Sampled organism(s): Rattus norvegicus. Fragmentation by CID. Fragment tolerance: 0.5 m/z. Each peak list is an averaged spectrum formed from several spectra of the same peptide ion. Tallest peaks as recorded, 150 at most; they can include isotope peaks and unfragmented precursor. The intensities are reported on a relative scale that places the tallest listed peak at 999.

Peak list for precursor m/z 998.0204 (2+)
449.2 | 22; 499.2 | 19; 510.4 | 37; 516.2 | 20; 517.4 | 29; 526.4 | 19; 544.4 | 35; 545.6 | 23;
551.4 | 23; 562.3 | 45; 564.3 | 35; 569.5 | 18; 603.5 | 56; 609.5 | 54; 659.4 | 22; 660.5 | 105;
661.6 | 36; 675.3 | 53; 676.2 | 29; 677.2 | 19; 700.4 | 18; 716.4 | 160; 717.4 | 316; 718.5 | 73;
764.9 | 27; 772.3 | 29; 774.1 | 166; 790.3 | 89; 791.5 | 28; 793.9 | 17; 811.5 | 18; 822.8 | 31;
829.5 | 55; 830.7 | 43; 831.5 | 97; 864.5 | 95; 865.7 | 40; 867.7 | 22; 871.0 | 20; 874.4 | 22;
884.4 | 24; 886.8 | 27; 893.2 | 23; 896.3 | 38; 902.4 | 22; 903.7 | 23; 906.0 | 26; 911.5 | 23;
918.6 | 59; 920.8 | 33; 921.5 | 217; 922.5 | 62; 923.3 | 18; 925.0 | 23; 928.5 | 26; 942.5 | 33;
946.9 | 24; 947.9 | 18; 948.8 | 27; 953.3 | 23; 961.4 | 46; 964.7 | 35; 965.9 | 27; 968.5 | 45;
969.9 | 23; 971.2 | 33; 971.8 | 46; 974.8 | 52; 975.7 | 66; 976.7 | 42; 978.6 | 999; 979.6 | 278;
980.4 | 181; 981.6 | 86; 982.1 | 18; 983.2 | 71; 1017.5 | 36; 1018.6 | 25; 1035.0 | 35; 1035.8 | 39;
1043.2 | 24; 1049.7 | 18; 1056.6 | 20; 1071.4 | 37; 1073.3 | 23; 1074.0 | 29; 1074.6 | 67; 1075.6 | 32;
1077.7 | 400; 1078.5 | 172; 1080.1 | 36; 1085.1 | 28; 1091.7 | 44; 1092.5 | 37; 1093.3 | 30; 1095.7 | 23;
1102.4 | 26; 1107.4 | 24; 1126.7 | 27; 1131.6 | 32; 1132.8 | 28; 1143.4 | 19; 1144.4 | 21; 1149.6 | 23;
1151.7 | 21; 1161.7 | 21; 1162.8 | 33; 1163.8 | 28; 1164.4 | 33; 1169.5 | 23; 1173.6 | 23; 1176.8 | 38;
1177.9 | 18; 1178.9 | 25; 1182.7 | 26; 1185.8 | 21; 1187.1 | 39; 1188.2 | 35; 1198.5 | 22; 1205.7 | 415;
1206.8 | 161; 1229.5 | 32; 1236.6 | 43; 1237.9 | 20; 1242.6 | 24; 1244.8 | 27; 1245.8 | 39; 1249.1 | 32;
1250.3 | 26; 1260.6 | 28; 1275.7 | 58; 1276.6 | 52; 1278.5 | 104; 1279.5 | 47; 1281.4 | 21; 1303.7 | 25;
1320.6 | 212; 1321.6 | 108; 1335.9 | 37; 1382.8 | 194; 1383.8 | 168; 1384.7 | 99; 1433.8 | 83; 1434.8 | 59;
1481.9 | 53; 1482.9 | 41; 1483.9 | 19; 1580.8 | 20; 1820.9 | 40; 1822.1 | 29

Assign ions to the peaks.
y9 at 978.6; y11 at 1205.7; y10 at 1077.7; y6 at 717.4; y9 13C at 979.6; y8 at 921.5; y12 at 1320.6; y10 13C at 1078.5; y14(2+) at 774.1; y11 13C at 1206.8; y12 13C at 1321.6; y5 at 660.5; b12 at 1278.5; y15(2+) at 831.5; y7 at 864.5; b7 at 790.3; y13 at 1433.8; y6 13C at 718.5; b10 at 1074.6; y8 13C at 922.5; b8 at 918.6; y13 13C at 1434.8; b6 at 675.3; b12 13C at 1279.5; b5 at 562.3; b17 at 1820.9; y5 13C at 661.6; b9 at 1017.5; b11 at 1131.6; b10 13C at 1075.6; b7-18 at 772.3; b6 13C at 676.2; b17 13C at 1822.1; b12-18 at 1260.6; y12-17 at 1303.7; b9 13C at 1018.6; b4 at 449.2; b10-18 at 1056.6

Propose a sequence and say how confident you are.
GFEDLLDKVGGFGPFQLR, very high, 99%

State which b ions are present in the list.
b4, b5, b6, b7, b8, b9, b10, b11, b12 and b17.